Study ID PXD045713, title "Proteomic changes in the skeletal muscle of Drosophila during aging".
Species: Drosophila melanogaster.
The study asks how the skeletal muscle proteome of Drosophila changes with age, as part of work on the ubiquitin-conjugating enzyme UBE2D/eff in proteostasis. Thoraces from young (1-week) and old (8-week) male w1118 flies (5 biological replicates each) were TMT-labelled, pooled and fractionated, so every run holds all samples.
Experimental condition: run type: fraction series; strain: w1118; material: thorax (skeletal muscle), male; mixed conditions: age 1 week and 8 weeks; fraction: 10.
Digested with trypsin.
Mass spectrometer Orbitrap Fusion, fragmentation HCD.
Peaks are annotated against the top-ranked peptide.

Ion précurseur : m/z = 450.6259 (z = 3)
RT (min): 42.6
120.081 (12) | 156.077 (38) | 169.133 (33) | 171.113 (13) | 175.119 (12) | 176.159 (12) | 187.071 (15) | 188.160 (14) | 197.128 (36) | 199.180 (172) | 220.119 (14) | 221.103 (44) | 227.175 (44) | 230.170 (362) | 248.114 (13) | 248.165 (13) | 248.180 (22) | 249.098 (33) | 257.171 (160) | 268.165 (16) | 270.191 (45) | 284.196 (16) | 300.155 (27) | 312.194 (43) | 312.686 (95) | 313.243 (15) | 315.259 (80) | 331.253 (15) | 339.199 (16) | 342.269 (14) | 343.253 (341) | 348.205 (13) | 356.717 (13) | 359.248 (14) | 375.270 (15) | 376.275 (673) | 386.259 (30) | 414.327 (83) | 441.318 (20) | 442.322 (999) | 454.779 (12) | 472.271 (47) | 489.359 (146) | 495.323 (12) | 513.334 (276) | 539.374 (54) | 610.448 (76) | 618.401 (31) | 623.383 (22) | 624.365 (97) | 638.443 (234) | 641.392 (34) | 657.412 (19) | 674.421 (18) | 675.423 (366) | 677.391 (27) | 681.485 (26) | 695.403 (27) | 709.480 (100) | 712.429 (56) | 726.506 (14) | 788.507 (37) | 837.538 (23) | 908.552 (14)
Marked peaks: 169.13: int. VP-CO; 171.11: int. VA; 197.13: int. VP; 230.17: intact tag; 257.17: y2++; 268.17: int. PVA; 312.69: y3-NH3++; 315.26: a1; 343.25: b1; 348.21: y4-NH3++; 356.72: y4++; 359.25: y1-NH3; 376.28: y1; 414.33: a2; 442.32: b2; 454.78: y6++; 495.32: y2-H2O; 513.33: y2; 539.37: b3; 610.45: a4; 623.38: y3-H2O; 624.37: y3-NH3; 638.44: b4; 641.39: y3; 681.49: a5; 695.40: y4-NH3; 709.48: b5; 712.43: y4; 837.54: b6; 908.55: y6
Possible identities:
1. [+229.1629]-LVPVAQHK[+229.1629] (99%)
Modifications: a TMT 6/10/11-plex tag on the N-terminus and a TMT 6/10/11-plex tag on K8; Elemental formula: C57[13C]8H110N14[15N]2O14; Theoretical neutral mass: 1348.8597 Da; Mass error: -2.8 ppm; Explained intensity: 74%; Bond coverage: 7 of 7; Protein: Uncharacterized protein, isoform B (Dmel\CG13003, E1JJN4); Position in protein: 1047-1054; Measured neutral mass: 1348.856 Da